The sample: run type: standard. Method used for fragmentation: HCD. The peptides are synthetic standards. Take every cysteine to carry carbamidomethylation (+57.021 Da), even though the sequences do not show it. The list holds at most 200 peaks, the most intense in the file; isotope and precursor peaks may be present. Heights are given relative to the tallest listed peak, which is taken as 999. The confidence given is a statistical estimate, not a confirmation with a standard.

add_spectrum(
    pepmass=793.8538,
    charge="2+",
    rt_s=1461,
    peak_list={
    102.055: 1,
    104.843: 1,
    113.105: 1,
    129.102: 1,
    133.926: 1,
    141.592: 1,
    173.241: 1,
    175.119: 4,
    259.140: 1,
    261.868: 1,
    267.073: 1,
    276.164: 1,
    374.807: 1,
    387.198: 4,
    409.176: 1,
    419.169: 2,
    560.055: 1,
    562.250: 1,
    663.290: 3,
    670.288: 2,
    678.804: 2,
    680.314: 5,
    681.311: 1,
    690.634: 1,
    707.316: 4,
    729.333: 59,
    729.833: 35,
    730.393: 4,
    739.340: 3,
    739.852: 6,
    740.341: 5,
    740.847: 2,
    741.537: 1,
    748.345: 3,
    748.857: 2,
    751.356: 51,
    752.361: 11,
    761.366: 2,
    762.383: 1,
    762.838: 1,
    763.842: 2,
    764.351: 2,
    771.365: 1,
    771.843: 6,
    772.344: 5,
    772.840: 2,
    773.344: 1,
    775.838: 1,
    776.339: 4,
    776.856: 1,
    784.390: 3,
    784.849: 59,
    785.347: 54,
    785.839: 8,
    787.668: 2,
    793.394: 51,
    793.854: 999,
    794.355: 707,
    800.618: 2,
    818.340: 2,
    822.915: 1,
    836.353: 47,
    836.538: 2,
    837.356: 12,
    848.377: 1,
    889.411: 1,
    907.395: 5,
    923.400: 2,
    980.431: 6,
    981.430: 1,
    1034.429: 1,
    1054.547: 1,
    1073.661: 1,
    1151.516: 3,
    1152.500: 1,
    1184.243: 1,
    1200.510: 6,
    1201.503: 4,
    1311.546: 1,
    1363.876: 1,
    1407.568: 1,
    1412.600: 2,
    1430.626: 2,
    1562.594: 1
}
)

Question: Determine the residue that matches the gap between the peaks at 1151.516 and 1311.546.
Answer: The two peaks differ by 160.030; this matches cysteine (C) with carbamidomethylation, residue mass 160.031.

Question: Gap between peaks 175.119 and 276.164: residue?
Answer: The interval measures 101.045 and matches threonine (T), residue mass 101.048.

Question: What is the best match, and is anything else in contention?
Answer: ETRGYGGDAPFCTR
Probability: 99%
Runners-up: -

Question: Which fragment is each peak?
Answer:
* 175.12 = y1+
* 276.16 = y2+
* 680.31 = y5+
* 751.36 = y6+
* 923.40 = y8+
* 980.43 = y9+
* 1200.51 = y11+
* 678.80 = y12++
* 729.33 = y13++
* 387.20 = b3+
* 836.35 = b8+
* 907.40 = b9+
* 1151.52 = b11+
* 1311.55 = b12+
* 1412.60 = b13+
* 259.14 = y2-NH3+
* 419.17 = y3-NH3+
* 663.29 = y5-NH3+
* 848.38 = y7-H2O+
* 670.29 = y12-NH3++
* 818.34 = b8-H2O+
* 102.06 = a1+
* 784.85 = precursor-H2O++
* 793.85 = precursor++
* 729.83 = y13++ isotope
* 752.36 = y6+ isotope
* 785.35 = precursor-H2O++ isotope
* 794.36 = precursor++ isotope
* 837.36 = b8+ isotope
* 981.43 = y9+ isotope
* 1201.50 = y11+ isotope

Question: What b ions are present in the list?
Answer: b3, b8, b9, b11, b12 and b13.